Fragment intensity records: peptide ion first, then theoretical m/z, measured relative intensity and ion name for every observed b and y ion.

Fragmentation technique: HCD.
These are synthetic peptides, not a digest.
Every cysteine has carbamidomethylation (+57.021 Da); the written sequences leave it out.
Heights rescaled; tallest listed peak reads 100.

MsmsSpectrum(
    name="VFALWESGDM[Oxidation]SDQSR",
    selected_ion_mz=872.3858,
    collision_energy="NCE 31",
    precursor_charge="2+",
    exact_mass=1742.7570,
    data={175.119: (5, "y1"), 247.144: (55, "b2"), 262.151: (4, "y2"), 318.181: (100, "b3"), 390.210: (17, "y3"), 431.265: (16, "b4"), 499.696: (1, "y9^2+"), 505.237: (4, "y4"), 592.269: (7, "y5"), 617.345: (10, "b5"), 657.257: (11, "y11^2+"), 713.799: (1, "y12^2+"), 739.304: (13, "y6"), 746.387: (7, "b6"), 833.419: (1, "b7"), 854.331: (8, "y7"), 911.352: (28, "y8"), 998.384: (66, "y9"), 1127.427: (64, "y10"), 1313.506: (55, "y11"), 1426.590: (11, "y12"), 1497.627: (9, "y13")}
)

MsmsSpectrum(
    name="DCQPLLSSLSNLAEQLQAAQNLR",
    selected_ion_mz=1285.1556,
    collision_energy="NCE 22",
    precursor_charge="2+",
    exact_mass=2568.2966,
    data={175.119: (31, "y1"), 288.203: (22, "y2"), 402.246: (45, "y3"), 404.123: (24, "b3"), 530.305: (77, "y4"), 601.342: (72, "y5"), 614.260: (31, "b5"), 672.379: (71, "y6"), 727.344: (100, "b6"), 800.437: (91, "y7"), 913.521: (37, "y8"), 1014.492: (29, "b9"), 1041.580: (38, "y9"), 1083.598: (97, "y20^2+"), 1170.623: (76, "y10"), 1241.660: (68, "y11"), 1328.651: (38, "b12"), 1468.787: (34, "y13"), 1555.819: (38, "y14"), 1842.967: (39, "y17")}
)

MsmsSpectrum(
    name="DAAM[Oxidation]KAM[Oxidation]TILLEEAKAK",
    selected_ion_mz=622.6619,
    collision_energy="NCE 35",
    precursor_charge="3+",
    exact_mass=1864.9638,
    data={147.113: (82, "y1"), 187.071: (90, "b2"), 218.150: (26, "y2"), 258.108: (33, "b3"), 338.187: (2, "y6^2+"), 346.245: (34, "y3"), 376.159: (9, "b7^2+"), 394.729: (18, "y7^2+"), 405.144: (15, "b4"), 417.282: (45, "y4"), 426.683: (28, "b8^2+"), 483.225: (9, "b9^2+"), 533.239: (6, "b5"), 539.767: (5, "b10^2+"), 546.325: (52, "y5"), 604.276: (15, "b6"), 675.367: (100, "y6"), 731.421: (9, "y13^2+"), 751.311: (15, "b7"), 788.451: (99, "y7"), 804.939: (7, "y14^2+"), 840.457: (11, "y15^2+"), 852.359: (37, "b8"), 901.535: (85, "y8"), 965.443: (12, "b9"), 1078.527: (7, "b10"), 1115.667: (4, "y10")}
)

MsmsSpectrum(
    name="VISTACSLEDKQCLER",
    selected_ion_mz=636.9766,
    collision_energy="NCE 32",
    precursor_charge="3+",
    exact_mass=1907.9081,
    data={175.119: (14, "y1"), 213.160: (17, "b2"), 304.162: (4, "y2"), 577.276: (7, "y4"), 639.311: (13, "y10^2+"), 705.335: (9, "y5"), 719.327: (29, "y11^2+"), 719.339: (29, "b7"), 754.845: (18, "y12^2+"), 805.369: (14, "y13^2+"), 833.430: (12, "y6"), 848.885: (100, "y14^2+"), 905.427: (12, "y15^2+"), 948.457: (14, "y7"), 1077.499: (17, "y8"), 1190.583: (9, "y9"), 1277.615: (10, "y10")}
)

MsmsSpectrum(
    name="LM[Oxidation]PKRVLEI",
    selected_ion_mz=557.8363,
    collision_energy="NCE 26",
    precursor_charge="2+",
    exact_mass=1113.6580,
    data={132.102: (1, "y1"), 261.127: (29, "b2"), 371.226: (1, "b6^2+"), 374.229: (1, "y3"), 427.768: (27, "b7^2+"), 427.777: (27, "y7^2+"), 492.289: (14, "b8^2+"), 501.294: (23, "y8^2+"), 629.398: (3, "y5"), 642.376: (1, "b5"), 741.444: (2, "b6"), 757.493: (2, "y6"), 854.528: (100, "b7"), 854.546: (100, "y7"), 983.571: (1, "b8"), 1001.581: (1, "y8")}
)

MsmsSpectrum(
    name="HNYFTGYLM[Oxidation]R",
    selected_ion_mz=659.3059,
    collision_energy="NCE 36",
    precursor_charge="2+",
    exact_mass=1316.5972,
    data={175.119: (22, "y1"), 252.109: (100, "b2"), 415.172: (16, "b3"), 435.238: (3, "y3"), 562.241: (4, "b4"), 598.302: (1, "y4"), 655.323: (6, "y5"), 663.289: (1, "b5"), 720.310: (3, "b6"), 756.371: (9, "y6"), 883.373: (4, "b7"), 903.439: (8, "y7"), 996.457: (1, "b8"), 1066.503: (7, "y8"), 1180.546: (6, "y9")}
)

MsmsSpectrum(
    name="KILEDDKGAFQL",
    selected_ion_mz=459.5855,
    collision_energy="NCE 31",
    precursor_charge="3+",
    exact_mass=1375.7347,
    data={132.102: (100, "y1"), 242.186: (23, "b2"), 355.270: (20, "b3"), 484.313: (12, "b4"), 485.764: (40, "b9^2+"), 559.298: (16, "b10^2+"), 599.340: (14, "b5"), 714.367: (24, "b6"), 842.462: (17, "b7"), 893.436: (18, "y8"), 970.520: (13, "b9")}
)

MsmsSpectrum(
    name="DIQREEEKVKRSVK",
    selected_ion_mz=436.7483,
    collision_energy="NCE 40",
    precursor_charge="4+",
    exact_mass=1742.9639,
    data={147.113: (54, "y1"), 229.118: (12, "b2"), 246.181: (5, "y2"), 309.208: (9, "y5^2+"), 333.213: (7, "y3"), 358.742: (26, "y6^2+"), 422.790: (24, "y7^2+"), 463.272: (32, "y11^3+"), 489.314: (50, "y4"), 505.958: (83, "y12^3+"), 513.278: (5, "b4"), 543.653: (6, "y13^3+"), 551.833: (5, "y9^2+"), 616.354: (6, "y10^2+"), 617.409: (100, "y5"), 642.321: (7, "b5"), 716.478: (76, "y6"), 758.434: (5, "y12^2+"), 771.363: (5, "b6"), 844.573: (8, "y7")}
)

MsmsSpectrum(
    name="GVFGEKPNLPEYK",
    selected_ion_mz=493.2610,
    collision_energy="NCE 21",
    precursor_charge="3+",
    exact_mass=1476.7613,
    data={157.097: (11, "b2"), 268.639: (1, "y4^2+"), 304.166: (2, "b3"), 310.176: (3, "y2"), 325.181: (1, "y5^2+"), 361.187: (1, "b4"), 415.214: (1, "b8^2+"), 430.729: (1, "y7^2+"), 439.219: (1, "y3"), 471.756: (1, "b9^2+"), 490.230: (1, "b5"), 494.777: (1, "y8^2+"), 536.271: (3, "y4"), 559.298: (2, "y9^2+"), 587.809: (26, "y10^2+"), 649.356: (1, "y5"), 661.343: (100, "y11^2+"), 666.335: (1, "b12^2+"), 763.398: (1, "y6"), 829.420: (1, "b8"), 860.451: (2, "y7"), 942.504: (1, "b9"), 988.546: (1, "y8")}
)

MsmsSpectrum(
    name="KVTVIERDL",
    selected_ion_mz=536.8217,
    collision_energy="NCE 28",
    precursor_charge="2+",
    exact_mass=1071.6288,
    data={228.171: (17, "b2"), 247.129: (1, "y2"), 329.218: (4, "b3"), 403.230: (4, "y3"), 413.761: (2, "b7^2+"), 423.240: (1, "y7^2+"), 428.287: (4, "b4"), 471.274: (8, "b8^2+"), 472.774: (1, "y8^2+"), 532.273: (11, "y4"), 541.371: (2, "b5"), 645.357: (22, "y5"), 670.413: (1, "b6"), 744.425: (17, "y6"), 845.473: (100, "y7"), 944.541: (35, "y8")}
)